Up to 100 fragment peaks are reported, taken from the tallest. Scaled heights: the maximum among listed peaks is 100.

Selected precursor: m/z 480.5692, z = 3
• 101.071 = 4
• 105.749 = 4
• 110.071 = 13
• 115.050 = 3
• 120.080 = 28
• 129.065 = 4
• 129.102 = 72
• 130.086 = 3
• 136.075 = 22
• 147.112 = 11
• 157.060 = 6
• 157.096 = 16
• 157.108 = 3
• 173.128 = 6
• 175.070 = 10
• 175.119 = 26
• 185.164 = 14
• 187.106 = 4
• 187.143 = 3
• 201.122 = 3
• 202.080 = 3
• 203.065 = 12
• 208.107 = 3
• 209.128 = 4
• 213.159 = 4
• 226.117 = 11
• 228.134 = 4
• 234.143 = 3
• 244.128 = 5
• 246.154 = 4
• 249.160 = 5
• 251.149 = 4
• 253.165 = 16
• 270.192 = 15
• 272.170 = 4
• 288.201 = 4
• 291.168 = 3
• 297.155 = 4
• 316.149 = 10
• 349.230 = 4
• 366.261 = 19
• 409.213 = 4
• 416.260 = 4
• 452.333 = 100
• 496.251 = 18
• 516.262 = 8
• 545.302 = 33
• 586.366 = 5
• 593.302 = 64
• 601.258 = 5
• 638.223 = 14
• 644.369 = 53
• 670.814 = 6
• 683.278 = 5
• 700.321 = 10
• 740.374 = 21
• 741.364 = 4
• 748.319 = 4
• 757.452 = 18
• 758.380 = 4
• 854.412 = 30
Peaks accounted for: 120.080 = immonium F; 129.102 = a(2); 157.096 = b(2); 157.108 = y(1)-H2O; 175.119 = y(1); 228.134 = b(3); 297.155 = y(5)++; 409.213 = y(3); 496.251 = y(4); 593.302 = y(5); 670.814 = y(12)++; 700.321 = b(7); 740.374 = y(6); 854.412 = y(7)
Candidate sequences:
- VGADDKNFPSSFR [0.99]
Elemental formula: C63H94N18O21
Calculated monoisotopic mass: 1438.6841 Da
Error: +1.2 ppm
Cleavages seen: 9 of 12
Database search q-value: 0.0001
Protein: Initiation-specific alpha-1,6-mannosyltransferase (OCH1, P31755)
Species: Saccharomyces cerevisiae
Order not fixed by the main ion series: D4-K6, S11-F12

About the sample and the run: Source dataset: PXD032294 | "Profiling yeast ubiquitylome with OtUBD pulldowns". The sample is from Saccharomyces cerevisiae. Experimental condition: material: whole cell lysate, affinity pulldown eluate; medium: YPD; time: mid-exponential phase. Cleavage enzyme: trypsin. The instrument in this experiment was Q Exactive.